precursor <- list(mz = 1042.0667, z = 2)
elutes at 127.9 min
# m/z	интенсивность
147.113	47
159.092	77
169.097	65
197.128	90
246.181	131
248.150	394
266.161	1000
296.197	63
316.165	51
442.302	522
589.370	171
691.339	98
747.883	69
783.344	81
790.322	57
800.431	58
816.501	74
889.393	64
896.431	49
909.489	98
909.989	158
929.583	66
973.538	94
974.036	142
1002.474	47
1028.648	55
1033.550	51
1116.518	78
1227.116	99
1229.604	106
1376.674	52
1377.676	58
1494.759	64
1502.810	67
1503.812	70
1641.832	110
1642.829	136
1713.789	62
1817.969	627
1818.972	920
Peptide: HKPAFTEEDVLNIFPVVK
Estimated confidence: almost certain
Modified residues: none | Precursor error: +1.9 ppm | Share of listed intensity explained: 86% | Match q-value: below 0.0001 | Precursor neutral mass: 2082.119 Da | Residues whose order the peaks leave open: P3-F5, T6-D9, P15-V16
Fragment assignments: 266.161 [b(2)]; 1818.972 [y(16) 13C]; 1817.969 [y(16)]; 442.302 [y(4)]; 248.150 [b(2)-H2O]; 589.370 [y(5)]; 909.989 [y(16)^2 13C]; 974.036 [y(17)^2 13C]; 1642.829 [b(14) 13C]; 246.181 [y(2)]; 1641.832 [b(14)]; 691.339 [b(12)^2]; 909.489 [y(16)^2]; 973.538 [y(17)^2]; 197.128 [internal PV]; 816.501 [y(7)]; 1503.812 [y(13) 13C]; 747.883 [b(13)^2]; 1502.810 [y(13)]; 929.583 [y(8)]; 169.097 [internal PA]; 1494.759 [b(13)]; 296.197 [internal PVV]; 1028.648 [y(9)]; 1033.550 [precursor-NH3^2]; 316.165 [internal PAF]; 147.113 [y(1)]

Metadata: Species listed for the study: Homo sapiens and Mus musculus. Protease for the digest: trypsin. Mass spectrometer used: Q Exactive.